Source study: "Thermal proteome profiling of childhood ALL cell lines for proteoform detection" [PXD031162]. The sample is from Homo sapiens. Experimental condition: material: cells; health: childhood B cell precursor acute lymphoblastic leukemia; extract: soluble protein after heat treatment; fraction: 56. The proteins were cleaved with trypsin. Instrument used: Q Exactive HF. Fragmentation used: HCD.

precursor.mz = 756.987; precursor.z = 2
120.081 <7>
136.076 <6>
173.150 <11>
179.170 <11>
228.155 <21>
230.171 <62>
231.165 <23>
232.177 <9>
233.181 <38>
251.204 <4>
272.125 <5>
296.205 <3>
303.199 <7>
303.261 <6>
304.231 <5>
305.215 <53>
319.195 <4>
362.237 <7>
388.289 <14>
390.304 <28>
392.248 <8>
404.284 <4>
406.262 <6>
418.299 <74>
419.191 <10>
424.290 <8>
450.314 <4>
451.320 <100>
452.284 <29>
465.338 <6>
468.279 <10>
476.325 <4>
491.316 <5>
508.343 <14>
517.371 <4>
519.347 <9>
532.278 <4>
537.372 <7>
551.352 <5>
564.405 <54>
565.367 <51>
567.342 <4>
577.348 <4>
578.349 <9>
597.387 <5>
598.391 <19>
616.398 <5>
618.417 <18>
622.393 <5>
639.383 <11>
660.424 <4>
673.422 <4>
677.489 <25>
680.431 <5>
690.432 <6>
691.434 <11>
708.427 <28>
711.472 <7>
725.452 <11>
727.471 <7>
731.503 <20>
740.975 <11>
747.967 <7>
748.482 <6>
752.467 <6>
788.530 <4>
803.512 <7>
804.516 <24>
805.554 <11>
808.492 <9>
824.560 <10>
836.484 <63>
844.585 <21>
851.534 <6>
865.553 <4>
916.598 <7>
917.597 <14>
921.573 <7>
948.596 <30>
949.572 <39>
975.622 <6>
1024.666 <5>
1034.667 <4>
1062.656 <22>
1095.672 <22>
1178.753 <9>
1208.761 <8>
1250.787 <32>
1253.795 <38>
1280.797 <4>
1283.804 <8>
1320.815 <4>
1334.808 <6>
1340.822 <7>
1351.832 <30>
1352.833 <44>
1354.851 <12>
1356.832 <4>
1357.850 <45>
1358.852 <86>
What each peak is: {"imm. F": 120.081, "whole tag": 305.215, "a_1": 390.304, "b_1": 418.299, "internal FE[Methyl]Q": 419.191, "y_1": 451.320, "internal FE[Methyl]QI": 532.278, "a_2": 537.372, "y_2": 564.405, "b_2": 565.367, "y_3": 677.489, "a_3": 680.431, "b_3": 708.427, "y_4": 805.554, "a_4": 808.492, "b_4": 836.484, "a_5": 921.573, "b_5": 949.572, "b_6": 1062.656, "y_6": 1095.672}
Proposed peptide: [TMTpro]-LFE[Methyl]QILK[TMTpro] (prob. 90%)
Elemental formula: C60[13C]14H123N11[15N]4O17; Monoisotopic mass: 1511.9572 Da; Cleavages seen: 6 of 6; Residues whose order the peaks leave open: none